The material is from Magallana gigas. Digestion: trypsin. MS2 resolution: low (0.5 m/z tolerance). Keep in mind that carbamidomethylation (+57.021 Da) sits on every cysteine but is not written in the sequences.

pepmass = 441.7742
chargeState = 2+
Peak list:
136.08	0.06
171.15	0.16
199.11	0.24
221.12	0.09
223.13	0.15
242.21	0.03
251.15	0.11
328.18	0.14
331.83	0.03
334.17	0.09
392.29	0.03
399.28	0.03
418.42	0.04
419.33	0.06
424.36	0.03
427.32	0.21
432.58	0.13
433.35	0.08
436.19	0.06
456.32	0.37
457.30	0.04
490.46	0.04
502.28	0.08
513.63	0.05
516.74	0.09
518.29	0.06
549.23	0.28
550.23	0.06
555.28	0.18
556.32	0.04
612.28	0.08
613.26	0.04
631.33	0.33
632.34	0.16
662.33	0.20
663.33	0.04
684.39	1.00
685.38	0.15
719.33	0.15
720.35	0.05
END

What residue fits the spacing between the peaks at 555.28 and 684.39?
Gap 129.11: glutamate (E), residue mass 129.04.

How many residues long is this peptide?
Residue count: 8.

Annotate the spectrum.
y4 456.32 | y5 +V 555.28 | y6 +E 684.39 | y7(2+) +V 392.29 | b2 +VV 199.11 | b3 +E 328.18 | b4 +V 427.32 | a2 171.15 | a4 399.28 | precursor-H2O(2+) 432.58 | y4 M+1 457.30 | y5 M+1 556.32 | y6 M+1 685.38

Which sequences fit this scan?
VVEVPLAR, confident